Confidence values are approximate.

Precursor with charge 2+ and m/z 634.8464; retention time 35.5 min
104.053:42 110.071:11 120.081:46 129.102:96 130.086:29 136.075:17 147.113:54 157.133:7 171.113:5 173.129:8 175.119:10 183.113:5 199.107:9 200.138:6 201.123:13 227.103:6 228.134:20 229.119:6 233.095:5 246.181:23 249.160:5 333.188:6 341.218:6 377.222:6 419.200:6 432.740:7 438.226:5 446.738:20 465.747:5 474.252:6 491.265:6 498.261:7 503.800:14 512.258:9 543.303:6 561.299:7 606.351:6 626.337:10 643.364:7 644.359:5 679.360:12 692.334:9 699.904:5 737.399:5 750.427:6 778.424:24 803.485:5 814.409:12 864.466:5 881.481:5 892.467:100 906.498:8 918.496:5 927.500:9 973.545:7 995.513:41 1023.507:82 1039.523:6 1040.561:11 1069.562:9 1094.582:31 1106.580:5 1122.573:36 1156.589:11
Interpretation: FDRLFVNMVK (prob. 99%)
Mods: none; Calculated monoisotopic mass: 1267.6747 Da; Mass error: +2.8 ppm; Matched intensity: 70%; Bond coverage: 8 of 9; Protein: Type II secretion system protein (Amuc_1584, B2ULL7); Residues: 140-149; Organism: Akkermansia muciniphila; Observed mass: 1267.678 Da; Specificity: one end was not made by the enzyme; Stretches of unproven order: F1-D2
What each peak is: y1 at 147.113; y2 at 246.181; y3 at 377.222; y4 at 491.265; y6 at 737.399; y8^2 at 503.800; b3 at 419.200; b5 at 679.360; b6 at 778.424; b7 at 892.467; b7^2 at 446.738; b8 at 1023.507; b8^2 at 512.258; b9 at 1122.573; y1-18 at 129.102; y1-17 at 130.086; b7-17^2 at 438.226; a6 at 750.427; a7 at 864.466; a8 at 995.513; a9 at 1094.582; precursor-17^2 at 626.337; imm. M at 104.053; imm. F at 120.081

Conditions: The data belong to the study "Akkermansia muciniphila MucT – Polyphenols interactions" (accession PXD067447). Material from Akkermansia muciniphila ATCC BAA-835 was analysed. Sample details: strain: MucT (ATCC BAA-835); material: cells; medium: basal medium; treatment: vehicle control; time: 21 h. Digest: trypsin. Tandem mass spectra were obtained on Orbitrap Exploris 480 by means of HCD fragmentation.